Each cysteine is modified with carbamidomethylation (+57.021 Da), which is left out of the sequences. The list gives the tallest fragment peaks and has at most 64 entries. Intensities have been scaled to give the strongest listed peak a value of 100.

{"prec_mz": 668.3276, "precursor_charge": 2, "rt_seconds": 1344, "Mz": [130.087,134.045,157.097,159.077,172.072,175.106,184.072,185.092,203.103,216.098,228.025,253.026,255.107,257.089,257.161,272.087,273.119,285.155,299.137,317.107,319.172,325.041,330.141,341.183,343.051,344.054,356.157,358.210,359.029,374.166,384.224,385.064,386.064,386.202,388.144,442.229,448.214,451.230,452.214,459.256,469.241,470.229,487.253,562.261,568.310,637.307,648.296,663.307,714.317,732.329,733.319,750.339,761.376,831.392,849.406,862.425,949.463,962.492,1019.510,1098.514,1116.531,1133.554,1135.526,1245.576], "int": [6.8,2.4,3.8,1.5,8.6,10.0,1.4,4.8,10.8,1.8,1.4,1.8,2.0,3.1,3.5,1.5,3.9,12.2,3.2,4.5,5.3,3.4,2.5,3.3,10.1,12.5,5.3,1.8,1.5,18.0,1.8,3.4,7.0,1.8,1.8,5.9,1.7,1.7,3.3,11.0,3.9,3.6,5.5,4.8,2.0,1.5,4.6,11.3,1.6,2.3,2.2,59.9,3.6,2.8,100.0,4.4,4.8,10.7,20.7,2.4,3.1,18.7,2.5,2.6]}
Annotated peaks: y3 319.17; y4 448.21; y5 562.26; y6 663.31; y7 750.34; y8 849.41; y9 962.49; y10 1019.51; y11 1133.55; b2 203.10; b4 374.17; b5 487.25; y7-H2O 732.33; y7-NH3 733.32; y8-H2O 831.39; y11-NH3 1116.53; b2-H2O 185.09; b3-H2O 299.14; b4-H2O 356.16; b5-H2O 469.24; b5-NH3 470.23; b6-H2O 568.31; a2 175.11; a5 459.26; NG internal 172.07; TN internal 216.10; TNG-H2O internal 255.11; TNG internal 273.12; NGI internal 285.16; NGIV internal 384.22; TNGI internal 386.20; NESG internal 388.14
Best hit: TTNGIVSTNESGR
Certainty: near certain, 99%
Alternative assignments: none close
Theoretical neutral mass: 1334.6426 Da
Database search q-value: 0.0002
Protein match: DNA, SC020 (AO090020000640, Q2U3S3)
Protein's organism: Aspergillus oryzae
Observed mass: 1334.641 Da
Order not fixed by the main ion series: S11-R13

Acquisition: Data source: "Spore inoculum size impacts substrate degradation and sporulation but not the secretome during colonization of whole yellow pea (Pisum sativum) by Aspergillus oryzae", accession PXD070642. Species in the dataset: Lathyrus oleraceus and Aspergillus oryzae RIB40. Sample details: material: aqueous extract of colonized pea; time: 7 days; medium: whole yellow pea (solid-state fermentation). Cleaved with trypsin. Spectrometer: Orbitrap Exploris 480.